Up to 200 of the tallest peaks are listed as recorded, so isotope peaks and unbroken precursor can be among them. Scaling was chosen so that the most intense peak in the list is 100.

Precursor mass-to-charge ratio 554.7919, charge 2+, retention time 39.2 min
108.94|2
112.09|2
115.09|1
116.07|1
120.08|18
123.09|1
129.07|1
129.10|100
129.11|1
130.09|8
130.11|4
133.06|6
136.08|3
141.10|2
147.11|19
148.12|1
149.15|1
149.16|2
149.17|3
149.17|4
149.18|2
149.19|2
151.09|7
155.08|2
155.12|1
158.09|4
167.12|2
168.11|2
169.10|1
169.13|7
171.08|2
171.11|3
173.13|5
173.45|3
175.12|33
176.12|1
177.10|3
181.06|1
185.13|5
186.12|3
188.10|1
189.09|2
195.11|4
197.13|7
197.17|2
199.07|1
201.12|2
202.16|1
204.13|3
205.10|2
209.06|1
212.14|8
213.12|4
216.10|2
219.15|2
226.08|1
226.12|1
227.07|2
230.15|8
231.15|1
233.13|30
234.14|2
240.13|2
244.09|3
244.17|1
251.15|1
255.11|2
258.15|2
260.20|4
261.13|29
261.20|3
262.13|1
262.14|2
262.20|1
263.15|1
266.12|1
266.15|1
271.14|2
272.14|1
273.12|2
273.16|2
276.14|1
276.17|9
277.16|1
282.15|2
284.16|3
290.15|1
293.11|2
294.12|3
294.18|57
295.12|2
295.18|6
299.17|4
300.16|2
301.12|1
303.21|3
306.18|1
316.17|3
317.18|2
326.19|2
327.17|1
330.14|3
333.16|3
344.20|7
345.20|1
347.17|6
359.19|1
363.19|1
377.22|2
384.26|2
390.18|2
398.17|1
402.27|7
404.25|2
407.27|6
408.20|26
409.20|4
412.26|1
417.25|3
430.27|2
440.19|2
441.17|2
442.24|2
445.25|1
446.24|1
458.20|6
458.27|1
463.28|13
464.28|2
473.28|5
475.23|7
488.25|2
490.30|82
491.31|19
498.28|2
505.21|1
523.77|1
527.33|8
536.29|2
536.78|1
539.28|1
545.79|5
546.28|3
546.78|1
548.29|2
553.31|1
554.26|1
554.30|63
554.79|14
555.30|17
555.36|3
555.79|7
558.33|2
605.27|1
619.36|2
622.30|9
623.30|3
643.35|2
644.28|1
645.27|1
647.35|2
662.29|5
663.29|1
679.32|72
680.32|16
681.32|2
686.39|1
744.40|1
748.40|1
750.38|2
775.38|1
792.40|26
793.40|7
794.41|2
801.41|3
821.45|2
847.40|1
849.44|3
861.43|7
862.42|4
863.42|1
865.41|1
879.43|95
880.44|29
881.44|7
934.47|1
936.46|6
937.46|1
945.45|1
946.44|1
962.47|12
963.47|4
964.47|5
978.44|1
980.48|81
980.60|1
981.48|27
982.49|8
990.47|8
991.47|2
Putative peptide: KTSIGFQGDR (near certain)
Elemental formula: C47H77N15O16
Calculated monoisotopic mass: 1107.5673 Da
Intensity explained: 44%
Protein: META domain protein (HMPREF0397_1592, D5REF7)
Protein positions: 63-72
Neutral mass: 1107.569 Da
Peak labels:
112.09  imm. R-NH3
120.08  imm. F
129.11  imm. R
158.09  y1-NH3
171.08  internal TS-H2O
171.11  internal IG
173.13  internal SI-CO
175.12  y1
176.12  y1 iso1
177.10  internal GF-CO
189.09  internal TS
201.12  internal SI
202.16  a2
205.10  internal GF
212.14  b2-H2O
213.12  b2-NH3
230.15  b2
240.13  internal SIG-H2O
258.15  internal SIG
272.14  y2-H2O
273.12  y2-NH3
276.14  internal FQ
290.15  y2
299.17  b3-H2O
300.16  b3-NH3
301.12  internal QGD
317.18  b3
330.14  y3-NH3
333.16  internal GFQ
347.17  y3
359.19  internal TSIG
402.27  a4
412.26  b4-H2O
430.27  b4
446.24  internal IGFQ
458.20  y4-NH3
475.23  y4
545.79  precursor-H2O++
546.28  precursor-H2O++ iso1
546.78  precursor-H2O++ iso2
554.79  precursor++
605.27  y5-NH3
622.30  y5
623.30  y5 iso1
662.29  y6-NH3
663.29  y6-NH3 iso1
679.32  y6
680.32  y6 iso1
681.32  y6 iso2
744.40  b7-H2O
775.38  y7-NH3
792.40  y7
793.40  y7 iso1
794.41  y7 iso2
861.43  y8-H2O
879.43  y8
880.44  y8 iso1
881.44  y8 iso2
934.47  b9
962.47  y9-H2O
963.47  y9-H2O iso1
980.48  y9
981.48  y9 iso1
982.49  y9 iso2

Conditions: Derived from Fusobacterium nucleatum subsp. nucleatum ATCC 23726. Conditions of this sample: strain: ATCC 23726; material: cells; genome: NZ_CP028109.1. The protease used was trypsin. Fragment spectra were generated by HCD and measured on Orbitrap Fusion.